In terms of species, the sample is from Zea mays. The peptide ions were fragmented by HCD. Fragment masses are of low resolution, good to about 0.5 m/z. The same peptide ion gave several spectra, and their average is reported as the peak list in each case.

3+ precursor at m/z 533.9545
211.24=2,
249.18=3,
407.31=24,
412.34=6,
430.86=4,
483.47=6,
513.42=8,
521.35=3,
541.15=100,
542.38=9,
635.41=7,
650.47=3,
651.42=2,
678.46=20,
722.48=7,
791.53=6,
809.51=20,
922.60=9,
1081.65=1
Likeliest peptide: RALAEHLSSDLPYK (99%)
Mods: none
Calculated monoisotopic mass: 1598.8417 Da
Explained intensity: 91%
Order not fixed by the main ion series: R1-A4, E5-H6, P12-K14
Marked peaks: 541.15 is b10²⁺; 407.31 is y3; 809.51 is y7; 678.46 is b6; 922.60 is y8; 513.42 is a5; 635.41 is y5; 412.34 is b4; 483.47 is b9²⁺; 791.53 is b7; 430.86 is b8-H2O²⁺; 650.47 is a6; 521.35 is y9-H2O²⁺; 211.24 is b2-NH3